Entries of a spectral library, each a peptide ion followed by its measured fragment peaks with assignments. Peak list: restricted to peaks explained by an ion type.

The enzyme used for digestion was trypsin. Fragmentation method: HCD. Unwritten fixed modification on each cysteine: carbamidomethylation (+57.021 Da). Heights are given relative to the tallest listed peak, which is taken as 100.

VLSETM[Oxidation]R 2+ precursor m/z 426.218
158.092 2 y(1)-NH3
175.118 8 y(1)
185.165 55 a(2)
213.159 14 b(2)
322.153 1 y(2)
359.203 6 y(3)-CH4SO
423.202 9 y(3)
488.246 6 y(4)-CH4SO
552.249 5 y(4)
575.277 100 y(5)-CH4SO
621.272 2 y(5)-H2O
639.274 50 y(5)
688.362 19 y(6)-CH4SO
734.346 2 y(6)-H2O
752.361 12 y(6)
P(correct): 0.99

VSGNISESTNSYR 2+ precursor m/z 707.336
159.112 6 a(2)
169.096 4 b(2)-H2O
175.119 6 y(1)
187.107 8 b(2)
226.117 6 b(3)-H2O
259.103 18 int(SGN)
330.179 4 a(4)
358.172 14 b(4)
372.189 7 int(SGNI)
425.209 7 y(3)
471.256 6 b(5)
640.306 5 y(5)
727.339 26 y(6)
856.384 28 y(7)
943.409 100 y(8)
1170.531 5 y(10)
1227.555 8 y(11)
1314.587 8 y(12)
P(correct): 0.99